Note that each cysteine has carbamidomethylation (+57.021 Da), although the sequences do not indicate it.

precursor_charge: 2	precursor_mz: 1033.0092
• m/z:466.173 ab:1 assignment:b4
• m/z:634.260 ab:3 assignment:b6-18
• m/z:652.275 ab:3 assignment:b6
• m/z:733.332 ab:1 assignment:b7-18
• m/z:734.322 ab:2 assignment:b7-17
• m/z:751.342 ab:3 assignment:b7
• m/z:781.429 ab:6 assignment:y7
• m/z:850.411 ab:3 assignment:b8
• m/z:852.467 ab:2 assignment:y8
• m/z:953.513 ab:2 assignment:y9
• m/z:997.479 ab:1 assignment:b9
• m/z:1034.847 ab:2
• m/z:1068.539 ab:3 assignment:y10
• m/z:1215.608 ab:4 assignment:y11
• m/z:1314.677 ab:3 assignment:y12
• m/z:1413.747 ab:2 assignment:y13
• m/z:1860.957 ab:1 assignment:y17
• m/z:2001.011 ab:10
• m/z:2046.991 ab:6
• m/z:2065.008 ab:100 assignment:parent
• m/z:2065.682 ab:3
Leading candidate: GM[Oxidation]NFSVVVFDTAPTGHTLR
Probability: 0.99
Modifications: oxidation on M2
Chemical formula: C91H141N25O28S
Precursor mass error: -2.9 ppm
Intensity explained: 87%
Source protein: ATPase GET3 (Get3, O54984)
Residues: 157-175

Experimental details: Sample organism: Mus musculus. Experimental condition: treatment: proximity-dependent biotinylation of Lima1 interactors; extract: anti-biotin antibody enrichment of biotinylated peptides. Protease used: trypsin. Acquired on timsTOF Pro. Note that fragments of known charge are reported as if singly charged.